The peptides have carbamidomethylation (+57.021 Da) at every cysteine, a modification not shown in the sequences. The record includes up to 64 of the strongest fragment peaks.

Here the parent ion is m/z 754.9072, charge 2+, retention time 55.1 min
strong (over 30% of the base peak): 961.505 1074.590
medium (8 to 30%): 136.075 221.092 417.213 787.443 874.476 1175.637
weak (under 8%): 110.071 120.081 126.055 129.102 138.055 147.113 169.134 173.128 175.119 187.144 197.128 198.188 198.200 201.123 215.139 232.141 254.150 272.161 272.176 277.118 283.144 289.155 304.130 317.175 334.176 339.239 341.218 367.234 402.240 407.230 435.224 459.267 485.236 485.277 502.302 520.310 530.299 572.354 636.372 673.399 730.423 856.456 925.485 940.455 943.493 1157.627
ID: YGLTISSGGTINLGR
Assignment confidence: 0.99
Chemical formula: C65H109N19O22
Monoisotopic mass: 1507.7995 Da
Error: +0.3 ppm
Backbone bonds with an ion: 12 of 14
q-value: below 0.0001
Observed mass: 1507.800 Da
What each peak is: imm Y = 136.08 | int IS-CO = 173.13 | y(1) = 175.12 | int LT-CO = 187.14 | int LT-H2O = 197.13 | int IS = 201.12 | int LT = 215.14 | b(2) = 221.09 | y(2) = 232.14 | int GLT-H2O = 254.15 | int GLT = 272.16 | b(3) = 334.18 | int INL = 341.22 | a(4) = 407.23 | b(4)-H2O = 417.21 | b(4) = 435.22 | y(4) = 459.27 | b(5)-H2O = 530.30 | y(5) = 572.35 | y(6) = 673.40 | y(7) = 730.42 | y(8) = 787.44 | y(9)-H2O = 856.46 | y(9) = 874.48 | y(10)-H2O = 943.49 | y(10) = 961.51 | y(11) = 1074.59 | y(12)-H2O = 1157.63 | y(12) = 1175.64

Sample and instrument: The sample was sourced from Schistosoma mansoni. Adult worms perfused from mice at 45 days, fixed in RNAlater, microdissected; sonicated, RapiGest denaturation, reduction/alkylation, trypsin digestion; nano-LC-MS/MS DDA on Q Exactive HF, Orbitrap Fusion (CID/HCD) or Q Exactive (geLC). Sample conditions: material: esophageal fragment; time: adult, 45 days after mouse infection. Protein cleavage by trypsin.